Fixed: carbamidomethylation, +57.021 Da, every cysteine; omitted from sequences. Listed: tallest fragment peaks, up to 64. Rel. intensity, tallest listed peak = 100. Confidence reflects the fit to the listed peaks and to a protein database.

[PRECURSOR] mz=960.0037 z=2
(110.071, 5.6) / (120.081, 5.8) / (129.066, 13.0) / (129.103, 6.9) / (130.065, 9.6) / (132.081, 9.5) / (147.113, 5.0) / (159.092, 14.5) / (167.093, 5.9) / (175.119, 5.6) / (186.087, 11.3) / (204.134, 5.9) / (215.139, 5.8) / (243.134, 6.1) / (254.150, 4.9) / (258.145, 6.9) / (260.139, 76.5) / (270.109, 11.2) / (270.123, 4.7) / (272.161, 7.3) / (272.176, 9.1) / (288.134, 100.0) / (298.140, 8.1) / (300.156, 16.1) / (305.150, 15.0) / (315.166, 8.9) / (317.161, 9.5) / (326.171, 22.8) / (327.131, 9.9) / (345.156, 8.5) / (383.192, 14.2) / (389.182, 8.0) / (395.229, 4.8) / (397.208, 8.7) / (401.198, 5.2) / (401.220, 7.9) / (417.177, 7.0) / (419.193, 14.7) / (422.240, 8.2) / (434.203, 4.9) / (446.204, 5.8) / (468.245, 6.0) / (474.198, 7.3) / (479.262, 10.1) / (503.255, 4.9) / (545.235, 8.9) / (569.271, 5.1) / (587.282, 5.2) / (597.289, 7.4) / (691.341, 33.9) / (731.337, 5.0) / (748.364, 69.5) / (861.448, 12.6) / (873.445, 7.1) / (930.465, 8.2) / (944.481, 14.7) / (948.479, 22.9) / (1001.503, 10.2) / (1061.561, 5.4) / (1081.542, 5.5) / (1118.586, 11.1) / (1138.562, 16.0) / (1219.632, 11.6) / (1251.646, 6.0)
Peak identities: 120.081 (Imm-F); 159.092 (Imm-W); 204.134 (y2); 215.139 (LT internal); 243.134 (IE internal); 254.150 (GLT-H2O internal); 258.145 (GLS internal); 260.139 (a2); 270.109 (GPD internal); 270.123 (b2-H2O); 272.161 (GLT internal); 288.134 (b2); 300.156 (IEG internal); 315.166 (y3-NH3); 383.192 (IGPD internal); 401.220 (b3); 417.177 (GPDF internal); 479.262 (y4); 569.271 (b5-H2O); 587.282 (b5); 691.341 (y6); 731.337 (y7-NH3); 748.364 (y7); 861.448 (y8); 930.465 (y9-H2O); 948.479 (y9); 1061.561 (y10); 1118.586 (y11); 1219.632 (y12)
Peptide call: TWIEGLTGLSIGPDFQKG
Reliability: 99%
Other possibilities: nothing close
Modified residues: none; Elemental formula: C88H135N21O27; Theoretical neutral mass: 1917.9836 Da; Species: Homo sapiens

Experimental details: Sample species: Homo sapiens. Conditions of this sample: clinical group: histologically normal; time: adult; material: CD4+ T cells; extract: SDS-PAGE gel protein fractionation; method: gel fractionation, LTQ Orbitrap Velos; fraction: 20. Precursors were fragmented using HCD.